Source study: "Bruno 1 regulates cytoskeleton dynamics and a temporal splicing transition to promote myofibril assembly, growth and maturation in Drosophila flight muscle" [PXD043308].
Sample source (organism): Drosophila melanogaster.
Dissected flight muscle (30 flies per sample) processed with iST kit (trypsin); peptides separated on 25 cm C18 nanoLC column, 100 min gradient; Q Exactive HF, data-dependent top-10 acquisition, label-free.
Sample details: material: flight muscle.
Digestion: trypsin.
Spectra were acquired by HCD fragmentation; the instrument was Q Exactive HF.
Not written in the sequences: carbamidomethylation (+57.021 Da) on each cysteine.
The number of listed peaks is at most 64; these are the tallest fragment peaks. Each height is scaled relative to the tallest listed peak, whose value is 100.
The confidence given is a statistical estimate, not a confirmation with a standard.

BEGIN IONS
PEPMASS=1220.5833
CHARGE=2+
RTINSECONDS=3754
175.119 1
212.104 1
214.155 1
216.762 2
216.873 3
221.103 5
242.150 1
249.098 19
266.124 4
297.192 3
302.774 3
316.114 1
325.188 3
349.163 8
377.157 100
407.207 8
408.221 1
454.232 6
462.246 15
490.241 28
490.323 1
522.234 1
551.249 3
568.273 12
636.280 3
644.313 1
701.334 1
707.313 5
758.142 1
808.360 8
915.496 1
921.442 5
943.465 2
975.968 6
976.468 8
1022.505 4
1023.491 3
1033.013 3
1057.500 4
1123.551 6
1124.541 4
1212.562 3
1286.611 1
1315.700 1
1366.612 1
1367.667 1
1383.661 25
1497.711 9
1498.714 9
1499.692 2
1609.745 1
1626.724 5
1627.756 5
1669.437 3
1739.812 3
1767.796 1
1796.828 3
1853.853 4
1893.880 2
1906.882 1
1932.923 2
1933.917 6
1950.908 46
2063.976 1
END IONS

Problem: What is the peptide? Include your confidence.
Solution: {"(-17.03)-QHQIPGGLENPYTTLTANDMTR": 0.99}

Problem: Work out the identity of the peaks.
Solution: 175.12 y1+, 212.10 int NP, 214.16 int QI-CO, 221.10 a2+, 242.15 int QI, 249.10 b2+, 266.12 int HQ, 325.19 int IPGG, 349.16 a3+, 377.16 b3+, 407.21 y3+, 454.23 int LENP, 462.25 a4+, 490.24 b4+, 522.23 y4+, 568.27 int PGGLEN, 636.28 y5+, 644.31 b6+, 701.33 b7+, 707.31 y6+, 808.36 y7+, 921.44 y8+, 943.47 b9+, 975.97 y18++, 976.47 y18++ iso1, 1022.51 y9+, 1023.49 y19-H2O++, 1057.50 b10+, 1123.55 y10+, 1124.54 b21-H2O++, 1286.61 y11+, 1366.61 y12-NH3+, 1383.66 y12+, 1497.71 y13+, 1498.71 y13+ iso1, 1609.75 y14-NH3+, 1626.72 y14+, 1739.81 y15+, 1796.83 y16+, 1853.85 y17+, 1932.92 y18-H2O+, 1933.92 y18-NH3+, 1950.91 y18+, 2063.98 y19+